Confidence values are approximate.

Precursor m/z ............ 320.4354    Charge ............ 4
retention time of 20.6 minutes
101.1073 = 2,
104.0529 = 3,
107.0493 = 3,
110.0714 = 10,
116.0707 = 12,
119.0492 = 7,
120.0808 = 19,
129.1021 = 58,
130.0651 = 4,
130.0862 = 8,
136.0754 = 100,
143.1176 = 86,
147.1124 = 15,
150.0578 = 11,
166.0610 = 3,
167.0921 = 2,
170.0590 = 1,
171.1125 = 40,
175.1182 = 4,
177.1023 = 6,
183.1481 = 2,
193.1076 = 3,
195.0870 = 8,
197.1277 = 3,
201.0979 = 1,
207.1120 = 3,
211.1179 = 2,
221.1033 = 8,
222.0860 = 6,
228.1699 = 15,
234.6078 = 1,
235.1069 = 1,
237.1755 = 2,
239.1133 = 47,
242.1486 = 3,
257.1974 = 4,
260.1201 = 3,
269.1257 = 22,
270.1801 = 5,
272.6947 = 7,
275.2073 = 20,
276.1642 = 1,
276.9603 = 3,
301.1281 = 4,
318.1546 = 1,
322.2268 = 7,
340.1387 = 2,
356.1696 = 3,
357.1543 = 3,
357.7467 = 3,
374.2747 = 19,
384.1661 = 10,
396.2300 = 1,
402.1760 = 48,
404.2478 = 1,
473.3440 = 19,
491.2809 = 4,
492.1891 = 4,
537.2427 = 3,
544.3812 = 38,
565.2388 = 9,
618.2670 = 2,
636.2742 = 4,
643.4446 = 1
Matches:
1. THYYAVAVVKK	0.99
Modified residues: none
Elemental formula: C61H95N15O15
Theoretical neutral mass: 1277.7132 Da
Stretches of unproven order: T1-H2
Peak labels:
101.1073	imm(K)
110.0714	imm(H)
129.1021	y1-H2O
130.0862	y1-NH3
136.0754	imm(Y)
143.1176	int. AV-CO
147.1124	y1
171.1125	int. AV
207.1120	int. YA-CO
211.1179	a2
221.1033	b2-H2O
228.1699	int. VK
235.1069	int. YA
237.1755	y4^2
239.1133	b2
242.1486	int. AVA
257.1974	y2-H2O
270.1801	int. VAV
272.6947	y5^2
275.2073	y2
301.1281	int. HY
322.2268	y6^2
357.7467	y7^2
374.2747	y3
384.1661	b3-H2O
402.1760	b3
473.3440	y4
537.2427	a4
544.3812	y5
565.2388	b4
618.2670	b5-H2O
636.2742	b5
643.4446	y6

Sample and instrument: The specimen is from Homo sapiens. Conditions of this sample: material: ejaculated spermatozoa. The enzyme used for digestion was trypsin. The peptide ions were fragmented by HCD.